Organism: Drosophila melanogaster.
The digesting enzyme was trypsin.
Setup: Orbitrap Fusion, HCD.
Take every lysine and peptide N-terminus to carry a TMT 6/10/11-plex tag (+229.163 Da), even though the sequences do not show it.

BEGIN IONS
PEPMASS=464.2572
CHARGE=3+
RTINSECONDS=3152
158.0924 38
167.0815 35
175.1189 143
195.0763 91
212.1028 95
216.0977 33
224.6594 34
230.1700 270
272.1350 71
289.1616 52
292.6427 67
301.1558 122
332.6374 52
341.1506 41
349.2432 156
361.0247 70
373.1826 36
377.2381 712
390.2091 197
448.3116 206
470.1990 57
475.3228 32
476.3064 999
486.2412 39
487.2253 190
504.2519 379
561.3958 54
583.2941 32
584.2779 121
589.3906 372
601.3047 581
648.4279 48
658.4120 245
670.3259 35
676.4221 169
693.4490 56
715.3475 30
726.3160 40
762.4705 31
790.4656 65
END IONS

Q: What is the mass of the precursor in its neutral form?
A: The expression (m/z − 1.00728) × 3 evaluates to 1389.750 Da.

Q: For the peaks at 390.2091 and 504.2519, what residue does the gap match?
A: The match is asparagine (N): gap 114.0428, residue mass 114.0429.

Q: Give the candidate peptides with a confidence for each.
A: FVLSNPNTNR [0.90]

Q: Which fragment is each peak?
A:
ion	m/z
y1-NH3	158.0924
y1	175.1189
int NP	212.1028
int NT	216.0977
cleaved tag	230.1700
y2-NH3	272.1350
y2	289.1616
y5-NH3^2	292.6427
y5^2	301.1558
a1	349.2432
y3-NH3	373.1826
b1	377.2381
y3	390.2091
a2	448.3116
b2	476.3064
y4-H2O	486.2412
y4-NH3	487.2253
y4	504.2519
a3	561.3958
y5-H2O	583.2941
y5-NH3	584.2779
b3	589.3906
y5	601.3047
a4	648.4279
b4-H2O	658.4120
b4	676.4221
y6	715.3475
a5	762.4705
b5	790.4656

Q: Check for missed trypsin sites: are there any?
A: No, none.

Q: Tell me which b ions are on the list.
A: b1, b2, b3, b4 and b5.